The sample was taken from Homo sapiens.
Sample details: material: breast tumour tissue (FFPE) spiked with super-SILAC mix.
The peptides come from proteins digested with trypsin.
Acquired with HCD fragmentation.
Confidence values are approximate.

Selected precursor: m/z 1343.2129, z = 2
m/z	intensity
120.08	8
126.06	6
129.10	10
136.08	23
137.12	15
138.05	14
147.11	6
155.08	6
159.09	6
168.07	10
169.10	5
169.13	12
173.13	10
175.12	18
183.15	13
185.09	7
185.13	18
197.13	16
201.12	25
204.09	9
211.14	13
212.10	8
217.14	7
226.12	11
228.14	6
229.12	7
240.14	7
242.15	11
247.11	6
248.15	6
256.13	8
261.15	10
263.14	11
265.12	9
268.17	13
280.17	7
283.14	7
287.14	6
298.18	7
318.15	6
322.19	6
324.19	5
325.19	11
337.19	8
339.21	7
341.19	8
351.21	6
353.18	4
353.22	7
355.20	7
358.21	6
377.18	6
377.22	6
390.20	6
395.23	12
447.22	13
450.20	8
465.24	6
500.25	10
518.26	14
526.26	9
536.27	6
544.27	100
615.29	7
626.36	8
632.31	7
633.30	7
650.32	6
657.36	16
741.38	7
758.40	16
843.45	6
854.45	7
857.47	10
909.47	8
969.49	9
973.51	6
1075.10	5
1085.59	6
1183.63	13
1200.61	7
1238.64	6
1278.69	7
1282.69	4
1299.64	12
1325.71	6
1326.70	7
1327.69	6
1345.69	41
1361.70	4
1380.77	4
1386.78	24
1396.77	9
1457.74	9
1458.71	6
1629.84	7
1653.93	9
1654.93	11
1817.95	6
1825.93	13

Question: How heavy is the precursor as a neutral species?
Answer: M = (m/z − 1.00728) × 2 = 2684.411 Da.

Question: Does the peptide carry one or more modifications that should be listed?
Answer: No, none to report.

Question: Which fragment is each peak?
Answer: 129.10 [y1-H2O]; 136.08 [Y immonium]; 147.11 [y1]; 173.13 [a2]; 201.12 [b2]; 261.15 [y3]; 268.17 [internal PVA]; 283.14 [internal ANP]; 287.14 [internal TAN]; 325.19 [internal NPL]; 390.20 [y4]; 447.22 [y5]; 450.20 [internal YTAN]; 465.24 [b4]; 518.26 [b5-H2O]; 526.26 [y6-H2O]; 536.27 [b5]; 544.27 [y6]; 632.31 [b6-H2O]; 633.30 [b6-NH3]; 650.32 [b6]; 657.36 [y7]; 741.38 [y8-NH3]; 758.40 [y8]; 857.47 [y9]; 1085.59 [y11]; 1200.61 [y12]; 1457.74 [y15]; 1629.84 [y17]

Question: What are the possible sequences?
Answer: SLYTANPLPVATTGVDLDVTLPGEGGK
Est. probability: 99%
Runners-up: -

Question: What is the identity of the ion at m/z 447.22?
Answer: The peak at m/z 447.22 comes from y5, that is, the last 5 residues (GEGGK), charge 1+.